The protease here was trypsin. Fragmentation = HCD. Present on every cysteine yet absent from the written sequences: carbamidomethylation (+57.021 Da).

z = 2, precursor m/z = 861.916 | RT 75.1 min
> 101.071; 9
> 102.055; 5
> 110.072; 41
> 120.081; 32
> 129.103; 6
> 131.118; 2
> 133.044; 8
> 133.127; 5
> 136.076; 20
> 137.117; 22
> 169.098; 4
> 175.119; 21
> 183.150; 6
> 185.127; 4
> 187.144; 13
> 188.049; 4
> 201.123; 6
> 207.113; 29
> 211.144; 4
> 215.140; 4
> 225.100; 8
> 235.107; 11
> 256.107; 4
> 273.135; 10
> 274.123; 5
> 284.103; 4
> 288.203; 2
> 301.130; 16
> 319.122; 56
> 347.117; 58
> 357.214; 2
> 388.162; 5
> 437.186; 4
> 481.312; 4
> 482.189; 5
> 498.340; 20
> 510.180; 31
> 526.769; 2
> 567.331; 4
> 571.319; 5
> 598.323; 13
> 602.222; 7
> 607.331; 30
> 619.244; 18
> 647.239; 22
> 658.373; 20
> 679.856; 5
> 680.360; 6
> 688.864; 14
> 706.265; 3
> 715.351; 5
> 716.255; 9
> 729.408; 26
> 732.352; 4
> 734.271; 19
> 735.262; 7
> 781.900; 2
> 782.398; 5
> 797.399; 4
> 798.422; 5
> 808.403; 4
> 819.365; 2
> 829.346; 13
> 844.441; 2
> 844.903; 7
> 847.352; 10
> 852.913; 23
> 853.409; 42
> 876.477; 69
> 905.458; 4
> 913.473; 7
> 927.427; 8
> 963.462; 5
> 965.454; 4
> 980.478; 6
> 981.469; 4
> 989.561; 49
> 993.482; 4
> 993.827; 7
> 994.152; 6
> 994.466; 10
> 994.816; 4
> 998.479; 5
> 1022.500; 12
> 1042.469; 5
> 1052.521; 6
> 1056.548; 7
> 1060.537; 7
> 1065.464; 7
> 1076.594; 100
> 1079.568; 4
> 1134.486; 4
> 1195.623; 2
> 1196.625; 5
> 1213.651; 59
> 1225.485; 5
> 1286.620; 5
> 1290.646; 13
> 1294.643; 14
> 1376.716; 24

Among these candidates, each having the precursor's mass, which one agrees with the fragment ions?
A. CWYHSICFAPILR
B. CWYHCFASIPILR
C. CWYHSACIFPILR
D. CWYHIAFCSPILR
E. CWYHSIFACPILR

Answer: E

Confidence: near certain, 99%
Fragment matches: H immonium (110.072), F immonium (120.081), a1 (133.044), Y immonium (136.076), y1 (175.119), int. PI-CO (183.150), int. SI (201.123), int. PI (211.144), int. HS (225.100), int. YH-CO (273.135), y2 (288.203), int. YH (301.130), a2 (319.122), b2 (347.117), int. YHS (388.162), y4-NH3 (481.312), a3 (482.189), y4 (498.340), b3 (510.180), y10-H2O++ (598.323), y10++ (607.331), a4 (619.244), b4 (647.239), y5 (658.373), y11-H2O++ (679.856), y11-H2O++ isotope (680.360), y11++ (688.864), b5-H2O (716.255), y6 (729.408), b5 (734.271), y12++ (781.900), a6 (819.365), b6-H2O (829.346), b6 (847.352), precursor-H2O++ (852.913), precursor-NH3++ (853.409), y7 (876.477), y8 (989.561), b8 (1065.464), y9 (1076.594), y10-NH3 (1196.625), y10 (1213.651), b9 (1225.485), y11 (1376.716)